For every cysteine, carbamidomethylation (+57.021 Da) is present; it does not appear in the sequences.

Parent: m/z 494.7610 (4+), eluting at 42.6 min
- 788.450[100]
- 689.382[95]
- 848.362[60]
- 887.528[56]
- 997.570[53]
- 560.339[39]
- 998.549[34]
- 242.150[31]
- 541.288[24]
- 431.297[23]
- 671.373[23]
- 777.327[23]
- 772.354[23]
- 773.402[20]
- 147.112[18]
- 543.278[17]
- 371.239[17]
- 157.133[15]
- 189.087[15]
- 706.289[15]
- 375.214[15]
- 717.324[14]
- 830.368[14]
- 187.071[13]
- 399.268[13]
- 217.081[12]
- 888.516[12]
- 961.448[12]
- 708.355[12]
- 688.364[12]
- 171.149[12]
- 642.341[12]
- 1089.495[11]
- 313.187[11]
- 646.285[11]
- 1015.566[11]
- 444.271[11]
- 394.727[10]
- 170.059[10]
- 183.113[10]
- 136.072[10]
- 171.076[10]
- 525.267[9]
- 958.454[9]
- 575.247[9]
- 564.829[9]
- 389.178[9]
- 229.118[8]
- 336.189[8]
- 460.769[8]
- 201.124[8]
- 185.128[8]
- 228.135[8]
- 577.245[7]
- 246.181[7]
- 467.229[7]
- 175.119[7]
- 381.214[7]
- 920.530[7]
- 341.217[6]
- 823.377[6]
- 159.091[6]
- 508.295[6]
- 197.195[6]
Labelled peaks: 147.112 y1 +K | 246.181 y2 +V | 431.297 y4 +GK | 560.339 y5 +E | 689.382 y6 +E | 788.450 y7 +V | 394.727 y7(2+) | 887.528 y8 +V | 1015.566 y9 +Q | 508.295 y9(2+) | 564.829 y10(2+) +L | 389.178 b3 +MKE | 577.245 b5 +MG | 706.289 b6 +E | 777.327 b7 +A | 848.362 b8 +A | 961.448 b9 +L | 1089.495 b10 +Q | 671.373 y6-H2O | 336.189 y6-H2O(2+) | 997.570 y9-H2O | 998.549 y9-NH3 | 157.133 int(AL-CO) | 185.128 int(AL) | 187.071 int(GE) | 201.124 int(VE-CO) | 228.135 int(QV) | 229.118 int(VE) | 242.150 int(LQ) | 313.187 int(ALQ) | 341.217 int(LQV)
Assignment: MKEMGEAALQVVEEGKVK
Confidence: 99%
Formula: C84H146N22O28S2 | Calculated mass: 1975.0118 Da | Error: +1.5 ppm | Share of listed intensity explained: 66% | Bond coverage: 13 of 17 | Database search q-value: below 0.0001 | Species: Sordaria macrospora | Neutral mass: 1975.015 Da | Order not shown by the fragments: M1-E3, M4-G5, G15-K16

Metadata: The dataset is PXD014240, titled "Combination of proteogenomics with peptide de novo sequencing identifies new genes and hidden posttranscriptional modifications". Organism: Sordaria macrospora. Conditions of this sample: strain: R19027 (wild type); genotype: wild type; genome: PRJNA391581; material: mycelium; time: 7 days; medium: BMM liquid medium; method: trypsin digestion, pH 8. Protease for the digest: trypsin.